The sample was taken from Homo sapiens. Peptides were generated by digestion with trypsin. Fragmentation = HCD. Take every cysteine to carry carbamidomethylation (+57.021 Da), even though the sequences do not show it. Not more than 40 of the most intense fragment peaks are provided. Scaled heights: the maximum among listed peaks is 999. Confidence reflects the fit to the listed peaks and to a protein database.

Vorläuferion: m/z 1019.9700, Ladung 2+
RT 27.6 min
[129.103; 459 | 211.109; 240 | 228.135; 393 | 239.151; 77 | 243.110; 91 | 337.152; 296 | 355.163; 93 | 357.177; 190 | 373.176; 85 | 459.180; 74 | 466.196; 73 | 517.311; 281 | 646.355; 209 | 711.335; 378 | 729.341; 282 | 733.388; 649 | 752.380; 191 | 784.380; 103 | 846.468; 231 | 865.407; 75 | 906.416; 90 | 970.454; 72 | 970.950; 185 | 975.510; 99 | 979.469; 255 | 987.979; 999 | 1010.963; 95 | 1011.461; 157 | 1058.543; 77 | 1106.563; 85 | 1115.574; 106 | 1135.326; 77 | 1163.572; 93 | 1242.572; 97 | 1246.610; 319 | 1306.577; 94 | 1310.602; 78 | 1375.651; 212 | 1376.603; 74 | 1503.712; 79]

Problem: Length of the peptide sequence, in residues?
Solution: Its length is 17 residues.

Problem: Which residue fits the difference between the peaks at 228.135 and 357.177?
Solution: The step is 129.042; glutamate (E) has residue mass 129.043 and matches it.

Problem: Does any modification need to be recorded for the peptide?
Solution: Yep: oxidation on M7.

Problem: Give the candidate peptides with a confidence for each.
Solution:
1) VQEDKEM(+15.99)GMEISENQKK: probable

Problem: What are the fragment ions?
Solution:
y1-H2O 129.103
b2-NH3 211.109
b2 228.135
int. NQ 243.110
int. EDK-H2O 355.163
b3 357.177
int. EDK 373.176
y4 517.311
y5 646.355
b6-H2O 711.335
b6 729.341
y6 733.388
y13-CH4SO^2 752.380
y13^2 784.380
y7 846.468
y15^2 906.416
y16^2 970.454
y8 975.510
precursor-CH4SO^2 987.979
precursor-H2O^2 1010.963
precursor-NH3^2 1011.461
y9 1106.563
y10 1163.572
b11-CH4SO 1242.572
y11-CH4SO 1246.610
b11 1306.577
y11 1310.602
y12-CH4SO 1375.651